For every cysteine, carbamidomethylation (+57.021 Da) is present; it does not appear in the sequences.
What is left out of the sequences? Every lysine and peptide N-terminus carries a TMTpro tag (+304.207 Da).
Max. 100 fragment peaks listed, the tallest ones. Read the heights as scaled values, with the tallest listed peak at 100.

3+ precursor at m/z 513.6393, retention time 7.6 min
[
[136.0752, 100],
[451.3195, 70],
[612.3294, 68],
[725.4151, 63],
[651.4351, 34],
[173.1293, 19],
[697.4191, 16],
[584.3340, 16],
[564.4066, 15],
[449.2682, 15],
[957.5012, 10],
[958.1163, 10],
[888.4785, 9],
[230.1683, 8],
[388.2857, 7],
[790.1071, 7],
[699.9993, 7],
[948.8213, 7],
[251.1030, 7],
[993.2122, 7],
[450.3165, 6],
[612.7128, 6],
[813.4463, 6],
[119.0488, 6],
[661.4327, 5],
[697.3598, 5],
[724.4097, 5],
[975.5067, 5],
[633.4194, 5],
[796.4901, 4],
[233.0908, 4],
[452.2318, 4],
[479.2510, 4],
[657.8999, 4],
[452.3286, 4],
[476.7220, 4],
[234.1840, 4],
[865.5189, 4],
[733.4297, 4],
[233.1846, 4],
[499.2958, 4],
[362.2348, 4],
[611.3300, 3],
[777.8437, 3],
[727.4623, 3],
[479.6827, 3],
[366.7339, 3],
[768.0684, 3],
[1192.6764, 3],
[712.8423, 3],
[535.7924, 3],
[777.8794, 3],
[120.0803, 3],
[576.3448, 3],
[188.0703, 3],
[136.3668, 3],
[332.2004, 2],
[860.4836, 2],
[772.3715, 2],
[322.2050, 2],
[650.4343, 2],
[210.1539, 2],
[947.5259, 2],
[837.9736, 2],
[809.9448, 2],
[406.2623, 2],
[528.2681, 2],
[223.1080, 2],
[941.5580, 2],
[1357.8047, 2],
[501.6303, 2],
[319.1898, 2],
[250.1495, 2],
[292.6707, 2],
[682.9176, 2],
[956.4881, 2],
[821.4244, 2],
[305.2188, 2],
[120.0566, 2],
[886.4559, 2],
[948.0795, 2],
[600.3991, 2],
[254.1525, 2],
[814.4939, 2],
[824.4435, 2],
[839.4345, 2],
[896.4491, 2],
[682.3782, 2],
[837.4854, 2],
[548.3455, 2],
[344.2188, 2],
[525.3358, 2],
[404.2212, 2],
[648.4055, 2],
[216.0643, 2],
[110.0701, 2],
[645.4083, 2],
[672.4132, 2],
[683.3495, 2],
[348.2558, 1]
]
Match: GSYLYSLK
How sure: confident
Mods: only the fixed ones
Chemical formula: C60[13C]14H117N11[15N]4O19
Monoisotopic mass: 1537.9001 Da
Precursor error: -2.6 ppm
Backbone bonds with an ion: 7 of 7
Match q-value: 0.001
Protein match: Fatty acid 2-hydroxylase (FA2H, Q7L5A8)
Position in protein: 326-333
Species: Homo sapiens
Neutral mass: 1537.896 Da
Residues whose order the peaks leave open: none
Identified fragments:
136.0752,imm. Y
223.1080,int(SY-CO)
233.0908,int(SY-H2O)
251.1030,int(SY)
362.2348,b(1)
449.2682,b(2)
451.3195,y(1)
564.4066,y(2)
584.3340,a(3)
612.3294,b(3)
633.4194,y(3)-H2O
651.4351,y(3)
697.4191,a(4)
725.4151,b(4)
796.4901,y(4)-H2O
814.4939,y(4)
860.4836,a(5)
888.4785,b(5)
957.5012,b(6)-H2O
975.5067,b(6)

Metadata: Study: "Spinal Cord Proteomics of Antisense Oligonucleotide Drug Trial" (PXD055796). The sample derives from Homo sapiens. Sample details: run type: fraction series; material: spinal cord tissue; extract: high-pH reversed-phase peptide fraction; fraction: 23. Protease for the digest: trypsin. Instrument and fragmentation method: Orbitrap Astral, HCD.